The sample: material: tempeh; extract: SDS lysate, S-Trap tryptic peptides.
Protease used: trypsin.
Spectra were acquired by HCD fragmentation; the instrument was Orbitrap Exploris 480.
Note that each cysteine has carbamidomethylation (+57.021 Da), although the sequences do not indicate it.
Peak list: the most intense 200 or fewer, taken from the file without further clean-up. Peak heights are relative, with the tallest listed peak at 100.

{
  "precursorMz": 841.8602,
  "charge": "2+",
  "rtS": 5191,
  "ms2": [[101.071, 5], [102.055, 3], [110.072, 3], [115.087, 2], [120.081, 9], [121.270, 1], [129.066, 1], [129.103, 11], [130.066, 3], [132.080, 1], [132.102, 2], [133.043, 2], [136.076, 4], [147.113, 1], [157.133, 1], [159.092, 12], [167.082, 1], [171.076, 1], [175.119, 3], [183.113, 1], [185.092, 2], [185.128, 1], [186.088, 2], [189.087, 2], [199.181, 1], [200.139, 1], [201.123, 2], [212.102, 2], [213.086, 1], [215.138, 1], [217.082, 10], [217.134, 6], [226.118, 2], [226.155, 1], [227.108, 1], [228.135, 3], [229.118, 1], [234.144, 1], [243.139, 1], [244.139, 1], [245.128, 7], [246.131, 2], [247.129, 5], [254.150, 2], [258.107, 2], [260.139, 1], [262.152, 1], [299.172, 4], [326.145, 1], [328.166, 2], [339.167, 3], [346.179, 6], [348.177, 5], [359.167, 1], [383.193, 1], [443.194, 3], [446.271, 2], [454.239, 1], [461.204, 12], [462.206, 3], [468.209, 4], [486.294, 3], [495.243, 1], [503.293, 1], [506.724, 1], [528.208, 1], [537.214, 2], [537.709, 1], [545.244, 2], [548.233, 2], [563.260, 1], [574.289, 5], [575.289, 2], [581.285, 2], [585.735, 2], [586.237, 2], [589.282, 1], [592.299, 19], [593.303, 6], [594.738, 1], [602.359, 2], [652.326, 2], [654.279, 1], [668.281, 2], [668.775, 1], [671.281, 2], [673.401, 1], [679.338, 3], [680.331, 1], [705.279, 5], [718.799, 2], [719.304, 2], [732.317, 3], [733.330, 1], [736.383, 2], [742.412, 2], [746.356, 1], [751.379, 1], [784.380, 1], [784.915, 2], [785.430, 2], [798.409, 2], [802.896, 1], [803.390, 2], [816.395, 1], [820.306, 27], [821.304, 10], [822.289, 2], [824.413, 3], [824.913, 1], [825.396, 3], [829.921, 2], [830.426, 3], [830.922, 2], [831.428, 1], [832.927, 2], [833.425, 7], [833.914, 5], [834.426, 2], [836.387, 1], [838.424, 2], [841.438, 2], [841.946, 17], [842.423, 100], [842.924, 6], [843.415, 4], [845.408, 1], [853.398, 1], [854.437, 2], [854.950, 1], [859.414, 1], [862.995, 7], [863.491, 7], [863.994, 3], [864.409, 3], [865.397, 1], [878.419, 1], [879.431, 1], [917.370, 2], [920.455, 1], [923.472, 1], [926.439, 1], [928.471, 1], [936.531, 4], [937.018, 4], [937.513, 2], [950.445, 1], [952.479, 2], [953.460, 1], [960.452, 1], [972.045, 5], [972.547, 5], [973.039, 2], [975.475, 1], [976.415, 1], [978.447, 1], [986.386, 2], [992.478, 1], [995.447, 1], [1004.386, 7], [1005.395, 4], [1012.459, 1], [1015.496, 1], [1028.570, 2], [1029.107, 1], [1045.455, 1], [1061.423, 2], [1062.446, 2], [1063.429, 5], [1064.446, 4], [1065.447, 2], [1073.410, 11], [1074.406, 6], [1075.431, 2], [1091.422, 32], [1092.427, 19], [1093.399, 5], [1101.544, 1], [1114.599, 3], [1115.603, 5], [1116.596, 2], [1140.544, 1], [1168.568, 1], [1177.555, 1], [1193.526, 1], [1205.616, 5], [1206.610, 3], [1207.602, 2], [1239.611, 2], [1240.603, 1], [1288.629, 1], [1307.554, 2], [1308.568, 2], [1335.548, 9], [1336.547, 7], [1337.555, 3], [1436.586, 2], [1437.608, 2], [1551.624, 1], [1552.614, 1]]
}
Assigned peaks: immonium F at 120.081, y1+ at 132.102, immonium C(cam) at 133.043, immonium W at 159.092, int. PS-H2O at 167.082, int. PS at 185.092, int. TD-CO at 189.087, int. DP at 213.086, int. TD at 217.082, int. PF-CO at 217.134, y2-H2O+ at 229.118, b2+ at 244.139, int. PF at 245.128, int. PF 13C at 246.131, y2+ at 247.129, int. PFT-H2O at 328.166, int. PFT at 346.179, y3+ at 348.177, b3+ at 359.167, int. PFTD at 461.204, int. PFTD 13C at 462.206, y4+ at 495.243, b9-H2O++ at 537.214, b4+ at 545.244, y5-H2O+ at 574.289, y5-H2O+ 13C at 575.289, b10-H2O++ at 585.735, b10-H2O++ 13C at 586.237, y5+ at 592.299, y5+ 13C at 593.303, b10++ at 594.738, b11++ at 668.281, y6+ at 679.338, b5+ at 705.279, b12++ at 718.799, b12++ 13C at 719.304, b6+ at 820.306, b6+ 13C at 821.304, y8-H2O+ at 845.408, b7+ at 917.370, y9+ at 978.447, b8-H2O+ at 986.386, b8+ at 1004.386, b8+ 13C at 1005.395, a9+ at 1063.429, b9-H2O+ at 1073.410, b9-H2O+ 13C at 1074.406, b9+ at 1091.422, b9+ 13C at 1092.427, a11+ at 1307.554, a11+ 13C at 1308.568, b11+ at 1335.548, b11+ 13C at 1336.547, b11+ 13C2 at 1337.555, b12+ at 1436.586, b13+ at 1551.624, b13+ 13C at 1552.614
First choice: SRDWCDPSSPFTDL, 0.99
Mods: only the fixed ones | Molecular formula: C72H103N19O26S | Monoisotopic mass: 1681.7042 Da | Error: +1.0 ppm | Explained intensity: 42% | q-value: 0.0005